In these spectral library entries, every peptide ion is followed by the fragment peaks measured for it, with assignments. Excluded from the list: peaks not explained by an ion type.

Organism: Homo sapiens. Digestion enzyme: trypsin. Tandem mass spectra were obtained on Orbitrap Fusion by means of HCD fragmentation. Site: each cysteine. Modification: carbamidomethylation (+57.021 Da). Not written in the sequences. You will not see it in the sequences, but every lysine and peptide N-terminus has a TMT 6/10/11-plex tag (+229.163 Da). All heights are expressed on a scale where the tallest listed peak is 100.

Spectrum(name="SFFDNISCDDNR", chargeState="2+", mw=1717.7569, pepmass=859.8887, mzs=[175.119, 230.170, 272.136, 289.161, 289.207, 317.201, 404.189, 436.276, 464.271, 611.336, 726.366, 766.279, 840.407, 850.881, 851.375, 925.497, 953.492, 976.376, 993.406, 1040.523, 1108.432, 1255.498, 1315.576, 1402.570, 1430.608], intensities=[19.3, 89.3, 12.2, 100.0, 7.3, 28.7, 28.6, 6.7, 17.4, 12.6, 57.1, 12.2, 36.0, 14.1, 27.7, 15.0, 22.5, 9.3, 50.9, 8.9, 9.6, 16.2, 17.3, 17.3, 32.3], assignment=["y1", "whole tag", "y2-NH3", "y2", "a1", "b1", "y3", "a2", "b2", "b3", "b4", "y6", "b5", "parent-H2O(2+)", "parent-NH3(2+)", "a6", "b6", "y8-NH3", "y8", "b7", "y9", "y10", "b9", "y11", "b10"])
Confidence: confident, 99%

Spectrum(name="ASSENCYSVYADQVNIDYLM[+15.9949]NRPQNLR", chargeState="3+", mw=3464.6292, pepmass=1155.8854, mzs=[136.076, 175.119, 230.170, 273.212, 301.207, 388.239, 449.255, 475.271, 604.314, 627.357, 628.847, 660.846, 718.358, 850.394, 878.385, 880.473, 913.488, 945.486, 1013.455, 1041.453, 1110.467, 1128.491, 1134.552, 1149.879, 1199.555, 1209.539, 1227.553, 1256.690, 1390.617, 1418.685, 1461.648, 1576.682, 1704.726], intensities=[4.2, 7.6, 6.9, 2.5, 5.4, 3.1, 1.7, 2.2, 5.4, 9.2, 25.6, 13.4, 5.3, 2.4, 5.9, 2.0, 16.4, 7.1, 1.8, 6.0, 3.7, 5.9, 100.0, 3.7, 1.6, 2.6, 10.0, 3.4, 4.7, 2.0, 2.7, 9.8, 1.6], assignment=["Y immonium", "y1", "whole tag", "a1", "b1", "b2", "y7(2+)", "b3", "b4", "y5", "y10-CH4SO(2+)", "y10(2+)", "b5", "a6", "b6", "y7-NH3", "y15-CH4SO(2+)", "y15(2+)", "a7", "b7", "b8-H2O", "b8", "parent-CH4SO(3+)", "parent-H2O(3+)", "a9", "b9-H2O", "b9", "y10-CH4SO", "b10", "y11-NH3", "b11", "b12", "b13"])
Confidence: confident, 99%

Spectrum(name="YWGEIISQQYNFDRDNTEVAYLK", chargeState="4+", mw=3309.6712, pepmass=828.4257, mzs=[102.055, 120.081, 136.076, 230.170, 376.276, 489.360, 652.424, 723.461, 765.378, 822.531, 878.461, 907.471, 988.996, 991.547, 1078.579, 1245.083], intensities=[9.0, 11.9, 30.6, 25.5, 100.0, 58.3, 50.8, 44.7, 38.4, 14.1, 68.4, 8.7, 14.1, 33.7, 10.5, 33.5], assignment=["E immonium", "F immonium", "Y immonium", "whole tag", "y1", "y2", "y3", "y4", "b4", "y5", "b5", "y13(2+)", "y14(2+)", "b6", "b7", "b18(2+)"])
Confidence: confident, 99%

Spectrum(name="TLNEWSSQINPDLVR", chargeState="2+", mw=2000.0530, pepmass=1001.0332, mzs=[175.119, 230.170, 303.223, 331.218, 387.271, 416.307, 444.302, 558.345, 582.326, 599.352, 659.393, 687.387, 696.369, 713.395, 826.478, 873.469, 954.543, 960.498, 992.022, 992.522, 1041.571, 1047.528, 1128.602, 1147.596, 1157.585, 1175.589, 1288.674, 1314.680, 1402.718, 1443.726, 1557.766, 1614.795, 1670.849], intensities=[53.1, 100.0, 12.5, 48.8, 98.4, 11.4, 29.8, 36.1, 17.0, 39.9, 22.4, 70.2, 18.4, 21.9, 16.7, 38.8, 11.0, 29.6, 44.4, 94.6, 23.3, 17.7, 53.7, 10.3, 13.0, 45.6, 38.6, 56.3, 41.1, 24.9, 37.7, 29.0, 36.3], assignment=["y1", "whole tag", "a1", "b1", "y3", "a2", "b2", "b3", "y5-NH3", "y5", "a4", "b4", "y6-NH3", "y6", "y7", "b5", "y8", "b6", "parent-H2O(2+)", "parent-NH3(2+)", "y9", "b7", "y10", "a8", "b8-H2O", "b8", "b9", "y11", "b10", "y12", "y13", "b12", "y14"])
Confidence: confident, 99%